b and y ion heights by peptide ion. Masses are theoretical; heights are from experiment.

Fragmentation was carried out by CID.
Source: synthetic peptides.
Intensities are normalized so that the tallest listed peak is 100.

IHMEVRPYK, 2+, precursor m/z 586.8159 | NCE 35
251.150, 41 b2
382.191, 18 b3
383.705, 3 b6²⁺
407.229, 8 y3
511.233, 10 b4
513.763, 5 b8²⁺
530.274, 60 y8²⁺
563.330, 8 y4
610.302, 4 b5
662.398, 16 y5
766.403, 11 b6
791.441, 22 y6
922.482, 100 y7
1026.519, 4 b8

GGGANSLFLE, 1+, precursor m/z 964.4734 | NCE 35
357.152, 6 b5
408.213, 9 y3
444.184, 7 b6
521.297, 13 y4
557.268, 24 b7
608.329, 6 y5
704.336, 49 b8
722.372, 7 y6
793.409, 3 y7
817.420, 100 b9
850.430, 4 y8

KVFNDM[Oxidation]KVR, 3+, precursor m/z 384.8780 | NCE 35
175.119, 10 y1
201.645, 3 y3²⁺
274.187, 7 y2
275.163, 100 y4²⁺
332.676, 8 y5²⁺
375.239, 35 b3
376.176, 20 b6²⁺
389.697, 3 y6²⁺
402.282, 5 y3
463.232, 18 y7²⁺
489.282, 2 b4
512.766, 38 y8²⁺
549.318, 3 y4
604.309, 23 b5

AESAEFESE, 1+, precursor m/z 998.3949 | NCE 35
288.119, 1 b3
364.135, 4 y3
488.199, 22 b5
511.203, 23 y4
635.267, 49 b6
640.246, 21 y5
711.283, 13 y6
764.310, 96 b7
798.315, 34 y7
851.342, 100 b8
927.358, 4 y8

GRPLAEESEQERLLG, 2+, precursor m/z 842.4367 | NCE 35
302.207, 1 y3
377.198, 2 b7²⁺
420.714, 1 b8²⁺
422.730, 1 y7²⁺
424.267, 7 b4
458.309, 39 y4
466.246, 2 y8²⁺
485.235, 3 b9²⁺
495.304, 12 b5
549.265, 3 b10²⁺
587.351, 10 y5
595.288, 2 y10²⁺
613.786, 7 b11²⁺
624.346, 42 b6
687.349, 3 y12²⁺
691.837, 81 b12²⁺
715.410, 48 y6
735.875, 16 y13²⁺
748.379, 34 b13²⁺
753.389, 52 b7
804.921, 47 b14²⁺
813.926, 17 y14²⁺
844.452, 2 y7
931.484, 59 y8
969.464, 51 b9
1060.527, 50 y9
1097.522, 19 b10
1189.570, 24 y10
1226.565, 37 b11
1260.607, 29 y11
1373.691, 5 y12
1470.743, 100 y13

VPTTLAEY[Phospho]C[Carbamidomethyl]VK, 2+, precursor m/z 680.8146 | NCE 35
197.128, 2 b2
298.176, 5 b3
399.224, 3 b4
406.212, 4 y3
425.164, 1 y6²⁺
481.706, 3 y7²⁺
512.308, 14 b5
532.230, 2 y8²⁺
582.754, 4 y9²⁺
583.345, 11 b6
631.280, 100 y10²⁺
649.242, 26 y4
712.388, 5 b7
778.284, 22 y5
849.321, 82 y6
955.417, 3 b8
962.405, 23 y7
1063.453, 17 y8
1115.448, 3 b9
1164.501, 18 y9
1214.516, 6 b10
1261.553, 2 y10

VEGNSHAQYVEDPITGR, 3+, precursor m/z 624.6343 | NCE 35
229.118, 7 b2
232.140, 2 y2
272.166, 13 y5²⁺
329.680, 2 y6²⁺
333.188, 6 y3
394.201, 2 y7²⁺
412.188, 3 b8²⁺
443.735, 2 y8²⁺
446.272, 5 y4
487.215, 2 b5
493.720, 21 b9²⁺
525.267, 5 y9²⁺
543.325, 74 y5
589.296, 4 y10²⁺
607.775, 22 b11²⁺
658.352, 29 y6
665.289, 24 b12²⁺
695.311, 2 b7
713.815, 1 b13²⁺
736.860, 3 y13²⁺
770.357, 3 b14²⁺
787.394, 44 y7
793.882, 2 y14²⁺
820.881, 4 b15²⁺
822.392, 100 y15²⁺
823.369, 25 b8
886.463, 16 y8
986.433, 13 b9
1049.526, 4 y9
1085.501, 5 b10
1214.544, 2 b11
1329.571, 4 b12

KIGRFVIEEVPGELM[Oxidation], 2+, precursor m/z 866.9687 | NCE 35
279.137, 3 y2
562.254, 83 y5
586.345, 2 b10²⁺
602.377, 1 b5
634.872, 1 b11²⁺
661.323, 10 y6
663.382, 2 b12²⁺
701.446, 6 b6
727.904, 7 b13²⁺
746.379, 5 y13²⁺
784.446, 33 b14²⁺
790.365, 3 y7
802.921, 3 y14²⁺
814.530, 13 b7
919.408, 4 y8
943.572, 8 b8
1032.492, 3 y9
1072.615, 14 b9
1171.683, 100 b10
1268.736, 2 b11
1325.758, 2 b12
1454.800, 6 b13
1491.751, 2 y13